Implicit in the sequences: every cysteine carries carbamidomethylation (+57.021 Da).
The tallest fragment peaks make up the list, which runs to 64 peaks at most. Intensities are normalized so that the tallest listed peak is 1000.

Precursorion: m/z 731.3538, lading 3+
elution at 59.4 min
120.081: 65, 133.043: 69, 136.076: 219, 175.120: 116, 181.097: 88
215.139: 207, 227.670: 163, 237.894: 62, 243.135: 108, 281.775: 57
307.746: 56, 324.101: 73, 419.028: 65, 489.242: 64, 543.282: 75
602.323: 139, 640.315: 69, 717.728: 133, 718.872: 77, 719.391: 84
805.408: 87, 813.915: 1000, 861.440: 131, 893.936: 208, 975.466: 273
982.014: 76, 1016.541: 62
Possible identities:
  EIYCPAPPQIDNGIIQGER with a sodium ion in place of a proton (+21.982 Da); the site is not settled | uncertain, 40%
  other | uncertain, 60%
Precursor neutral mass: 2191.040 Da
Assignments: 175.12 y1; 181.10 y3^2+; 489.24 y4; 602.32 y5; 813.92 y15^2+; 893.94 y16^2+; 975.47 y17^2+; 243.14 b2; 805.41 y15-NH3^2+; 215.14 a2; 324.10 internal-YC; 133.04 imm(C(cam)); 136.08 imm(Y)

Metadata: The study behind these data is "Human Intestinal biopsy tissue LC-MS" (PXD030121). The sample comes from Homo sapiens. Sample conditions: material: colon biopsy tissue; clinical group: severe ulcerative colitis; treatment: none (no infliximab history). Protein digestion was performed with trypsin. The instrument was Orbitrap Exploris 480, and the fragmentation method was HCD.